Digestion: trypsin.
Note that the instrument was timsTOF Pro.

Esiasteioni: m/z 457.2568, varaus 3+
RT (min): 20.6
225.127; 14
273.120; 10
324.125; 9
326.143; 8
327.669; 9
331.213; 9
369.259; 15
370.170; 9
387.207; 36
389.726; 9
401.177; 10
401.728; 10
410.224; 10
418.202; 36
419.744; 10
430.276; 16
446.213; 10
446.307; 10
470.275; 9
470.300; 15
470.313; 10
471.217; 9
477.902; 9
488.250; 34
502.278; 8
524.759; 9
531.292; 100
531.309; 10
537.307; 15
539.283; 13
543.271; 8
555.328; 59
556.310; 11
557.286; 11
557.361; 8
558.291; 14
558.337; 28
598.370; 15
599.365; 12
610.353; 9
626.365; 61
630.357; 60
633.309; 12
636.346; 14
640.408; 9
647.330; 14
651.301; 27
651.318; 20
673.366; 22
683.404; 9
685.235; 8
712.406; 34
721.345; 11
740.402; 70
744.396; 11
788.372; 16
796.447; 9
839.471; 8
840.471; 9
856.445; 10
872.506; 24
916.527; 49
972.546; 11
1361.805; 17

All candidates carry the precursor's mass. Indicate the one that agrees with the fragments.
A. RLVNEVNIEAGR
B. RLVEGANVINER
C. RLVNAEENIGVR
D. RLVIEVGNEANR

Candidate B: RLVEGANVINER.

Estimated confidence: confident
Assignments: 418.20 -> y3+ | 531.29 -> y4+ | 630.36 -> y5+ | 744.40 -> y6+ | 369.26 -> b3+ | 555.33 -> b5+ | 626.37 -> b6+ | 740.40 -> b7+ | 839.47 -> b8+ | 401.18 -> y3-NH3+ | 537.31 -> b5-H2O+ | 598.37 -> a6+ | 712.41 -> a7+